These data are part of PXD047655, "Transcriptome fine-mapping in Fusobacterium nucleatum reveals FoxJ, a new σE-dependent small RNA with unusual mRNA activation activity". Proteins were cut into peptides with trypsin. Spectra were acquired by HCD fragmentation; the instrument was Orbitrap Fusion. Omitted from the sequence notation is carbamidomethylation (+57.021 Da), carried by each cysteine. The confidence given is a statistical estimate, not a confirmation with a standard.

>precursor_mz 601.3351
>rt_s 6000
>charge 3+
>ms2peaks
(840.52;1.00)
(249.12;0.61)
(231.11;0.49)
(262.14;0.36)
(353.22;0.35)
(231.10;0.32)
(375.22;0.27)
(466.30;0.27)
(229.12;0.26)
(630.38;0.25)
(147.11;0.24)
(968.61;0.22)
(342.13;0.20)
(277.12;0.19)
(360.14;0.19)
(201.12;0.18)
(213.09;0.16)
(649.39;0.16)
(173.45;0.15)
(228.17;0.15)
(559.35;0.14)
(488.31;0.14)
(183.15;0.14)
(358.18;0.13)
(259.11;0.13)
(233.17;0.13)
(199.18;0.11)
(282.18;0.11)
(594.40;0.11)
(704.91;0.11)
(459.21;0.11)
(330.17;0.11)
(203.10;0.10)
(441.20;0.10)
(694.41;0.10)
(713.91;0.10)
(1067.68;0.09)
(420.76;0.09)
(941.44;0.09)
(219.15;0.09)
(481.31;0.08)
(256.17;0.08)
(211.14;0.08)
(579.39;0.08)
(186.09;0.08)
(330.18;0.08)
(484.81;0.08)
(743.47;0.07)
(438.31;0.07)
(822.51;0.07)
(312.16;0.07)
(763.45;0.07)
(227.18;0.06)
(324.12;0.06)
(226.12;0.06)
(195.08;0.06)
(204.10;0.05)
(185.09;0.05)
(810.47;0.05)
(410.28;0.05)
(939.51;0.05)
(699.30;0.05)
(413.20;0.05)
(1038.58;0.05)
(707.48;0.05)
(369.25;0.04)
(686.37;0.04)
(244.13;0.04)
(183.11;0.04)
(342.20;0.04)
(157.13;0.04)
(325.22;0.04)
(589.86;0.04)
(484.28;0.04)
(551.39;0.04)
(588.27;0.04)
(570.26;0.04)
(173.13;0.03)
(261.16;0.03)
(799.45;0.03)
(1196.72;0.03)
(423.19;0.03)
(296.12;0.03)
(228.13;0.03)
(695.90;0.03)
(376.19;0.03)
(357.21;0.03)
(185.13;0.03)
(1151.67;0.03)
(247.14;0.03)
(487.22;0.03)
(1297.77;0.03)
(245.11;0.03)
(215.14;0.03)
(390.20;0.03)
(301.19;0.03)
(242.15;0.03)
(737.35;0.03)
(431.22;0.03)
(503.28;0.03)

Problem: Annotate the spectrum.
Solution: 147.11 [y1], 262.14 [y2], 375.22 [y3], 488.31 [y4], 559.35 [y5], 630.38 [y6], 743.47 [y7], 840.52 [y8], 420.76 [y8^2+], 968.61 [y9], 484.81 [y9^2+], 1067.68 [y10], 1196.72 [y11], 1297.77 [y12], 649.39 [y12^2+], 713.91 [y13^2+], 763.45 [y14^2+], 277.12 [b2], 376.19 [b3], 244.13 [y2-H2O], 245.11 [y2-NH3], 357.21 [y3-H2O], 822.51 [y8-H2O], 589.86 [y11-H2O^2+], 704.91 [y13-H2O^2+], 259.11 [b2-H2O], 358.18 [b3-H2O], 487.22 [b4-H2O], 588.27 [b5-H2O], 249.12 [a2], 157.13 [internal IA-CO], 183.15 [internal PI-CO], 185.13 [internal IA], 199.18 [internal IL-CO], 201.12 [internal VE-CO], 203.10 [internal ET-CO], 211.14 [internal PI], 213.09 [internal ET-H2O], 219.15 [internal FV-CO], 227.18 [internal IL], 228.17 [internal VK], 229.12 [internal VE], 231.10 [internal ET], 247.14 [internal FV], 256.17 [internal IAA], 282.18 [internal PIA], 312.16 [internal VET-H2O], 325.22 [internal VKP], 330.17 [internal VET], 342.13 [internal ETE-H2O], 342.20 [internal ILD], 353.22 [internal PIAA], 360.14 [internal ETE], 369.25 [internal IAAI], 410.28 [internal KPIA], 438.31 [internal VKPI], 459.21 [internal VETE], 466.30 [internal PIAAI], 579.39 [internal PIAAIL]

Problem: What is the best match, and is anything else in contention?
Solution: EFVETEVKPIAAILDK
Reliability: 0.99

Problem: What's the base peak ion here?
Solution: The signal at m/z 840.52 corresponds to y8, namely the last 8 residues (PIAAILDK), charge 1+.

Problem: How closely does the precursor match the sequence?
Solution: The calculated m/z is 601.3364, so the error is -2.1 ppm.